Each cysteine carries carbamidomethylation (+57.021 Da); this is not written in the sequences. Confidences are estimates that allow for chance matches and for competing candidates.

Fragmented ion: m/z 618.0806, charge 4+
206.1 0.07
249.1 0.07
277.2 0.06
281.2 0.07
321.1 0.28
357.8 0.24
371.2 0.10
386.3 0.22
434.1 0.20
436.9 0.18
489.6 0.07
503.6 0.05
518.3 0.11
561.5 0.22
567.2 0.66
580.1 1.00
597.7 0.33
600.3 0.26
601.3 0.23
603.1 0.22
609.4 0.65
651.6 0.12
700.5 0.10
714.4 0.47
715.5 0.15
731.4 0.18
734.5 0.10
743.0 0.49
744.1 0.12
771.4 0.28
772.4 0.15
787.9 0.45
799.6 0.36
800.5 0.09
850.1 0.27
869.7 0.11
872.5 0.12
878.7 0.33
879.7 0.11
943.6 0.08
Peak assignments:
- 371.2: y3 +PVR
- 518.3: y4 +M(ox)
- 714.4: y6 +PV
- 357.8: y6++
- 771.4: y7 +G
- 872.5: y8 +T
- 436.9: y8++
- 943.6: b9
- 743.0: b14++
- 799.6: b15++ +L
- 850.1: b16++ +T
- 567.2: b16+++
- 878.7: b17++ +G
- 600.3: y5-NH3
- 869.7: b17-H2O++
- 386.3: y7++ or a4
- 715.5: y6 M+1
- 772.4: y7 M+1
Ranked matches: {"(+26)-KGDSSAEELKLATQLTGPVM(ox)PVR": 0.30}
Observed mass: 2468.293 Da

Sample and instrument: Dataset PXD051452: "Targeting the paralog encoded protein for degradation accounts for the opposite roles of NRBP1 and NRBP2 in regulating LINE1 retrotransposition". The sample is from Homo sapiens. CHAPS lysis, anti-NRBP1/2 or IgG immunoprecipitation on Protein G Dynabeads, 4–12% Bis-Tris gel, in-gel trypsin digestion; nanoLC C18 on LTQ Orbitrap XL (TOP5) or Orbitrap Elite (TOP25), data-dependent acquisition. Recorded for this sample: strain: MCF-7; material: cells; extract: immunoprecipitate, in-gel trypsin digest. Digestion: trypsin. Expect fragment mass errors of up to 0.5 m/z.